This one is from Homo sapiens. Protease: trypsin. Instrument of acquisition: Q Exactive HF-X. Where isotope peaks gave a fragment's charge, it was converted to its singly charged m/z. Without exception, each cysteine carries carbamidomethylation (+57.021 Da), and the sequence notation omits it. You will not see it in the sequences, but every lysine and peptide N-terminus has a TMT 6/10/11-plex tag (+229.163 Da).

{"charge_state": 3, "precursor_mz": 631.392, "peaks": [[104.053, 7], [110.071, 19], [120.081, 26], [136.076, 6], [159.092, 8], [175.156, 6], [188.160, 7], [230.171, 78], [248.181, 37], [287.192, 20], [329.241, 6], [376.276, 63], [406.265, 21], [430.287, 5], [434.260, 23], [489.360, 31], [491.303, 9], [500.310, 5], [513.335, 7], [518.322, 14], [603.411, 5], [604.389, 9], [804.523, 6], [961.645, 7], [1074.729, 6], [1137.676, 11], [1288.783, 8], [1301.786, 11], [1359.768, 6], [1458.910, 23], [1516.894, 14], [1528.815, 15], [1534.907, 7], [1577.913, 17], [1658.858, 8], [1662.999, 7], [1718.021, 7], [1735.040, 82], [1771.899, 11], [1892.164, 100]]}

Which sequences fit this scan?
GFPTWLKLDK
Assignment confidence: 99%

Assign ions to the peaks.
376.276 → y1 +K
491.303 → y2 +D
604.389 → y3 +L
961.645 → y4 +K
1074.729 → y5 +L
1458.910 → y8 +PTW
287.192 → b1 +G
434.260 → b2 +F
1288.783 → b7
1516.894 → b9 +LD
406.265 → a2
1892.164 → parent
120.081 → imm(F)
159.092 → imm(W)
230.171 → whole tag

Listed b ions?
b1, b2, b7 and b9.

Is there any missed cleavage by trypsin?
The chain stayed uncut after K7, which makes 1.

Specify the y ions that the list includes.
y1, y2, y3, y4, y5 and y8.